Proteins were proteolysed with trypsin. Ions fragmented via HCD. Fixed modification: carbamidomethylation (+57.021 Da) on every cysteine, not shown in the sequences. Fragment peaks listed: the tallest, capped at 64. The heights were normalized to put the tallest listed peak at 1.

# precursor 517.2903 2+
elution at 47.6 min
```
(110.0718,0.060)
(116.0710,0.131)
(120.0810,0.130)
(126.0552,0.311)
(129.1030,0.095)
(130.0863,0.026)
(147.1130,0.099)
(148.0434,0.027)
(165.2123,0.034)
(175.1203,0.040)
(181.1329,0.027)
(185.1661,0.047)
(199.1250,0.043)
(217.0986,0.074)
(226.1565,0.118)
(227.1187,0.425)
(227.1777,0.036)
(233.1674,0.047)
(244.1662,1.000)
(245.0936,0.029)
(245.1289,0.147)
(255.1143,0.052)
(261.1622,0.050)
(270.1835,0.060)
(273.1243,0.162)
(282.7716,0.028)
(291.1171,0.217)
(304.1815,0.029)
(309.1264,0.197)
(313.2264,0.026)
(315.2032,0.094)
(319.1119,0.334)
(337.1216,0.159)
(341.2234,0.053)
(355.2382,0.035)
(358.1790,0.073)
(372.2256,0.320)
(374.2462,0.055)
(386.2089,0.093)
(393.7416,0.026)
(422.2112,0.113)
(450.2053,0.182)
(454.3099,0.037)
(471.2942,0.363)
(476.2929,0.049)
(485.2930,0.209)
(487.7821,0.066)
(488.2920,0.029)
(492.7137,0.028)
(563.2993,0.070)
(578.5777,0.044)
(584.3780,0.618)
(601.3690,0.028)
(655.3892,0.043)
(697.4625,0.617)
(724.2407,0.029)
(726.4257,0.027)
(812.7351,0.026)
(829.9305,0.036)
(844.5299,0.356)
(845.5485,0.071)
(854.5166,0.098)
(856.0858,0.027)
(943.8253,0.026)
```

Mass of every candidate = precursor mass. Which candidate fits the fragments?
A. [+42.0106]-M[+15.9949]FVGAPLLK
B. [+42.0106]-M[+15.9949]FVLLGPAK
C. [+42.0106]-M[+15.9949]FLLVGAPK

Best fit: C
b and y ions that find a matching peak: 4 for A, 6 for B and 10 for C.

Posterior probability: 99%
Explained peaks: 120.0810 -> immonium F; 129.1030 -> y1-H2O; 130.0863 -> y1-NH3; 147.1130 -> y1; 226.1565 -> y2-H2O; 227.1777 -> internal LL; 233.1674 -> internal FL-CO; 244.1662 -> y2; 261.1622 -> internal FL; 270.1835 -> internal LVG; 273.1243 -> b2-CH4SO; 309.1264 -> a2; 315.2032 -> y3; 319.1119 -> b2-H2O; 337.1216 -> b2; 372.2256 -> y4; 374.2462 -> internal FLL; 386.2089 -> b3-CH4SO; 422.2112 -> a3; 450.2053 -> b3; 471.2942 -> y5; 485.2930 -> precursor-CH4SO++; 584.3780 -> y6; 697.4625 -> y7; 844.5299 -> y8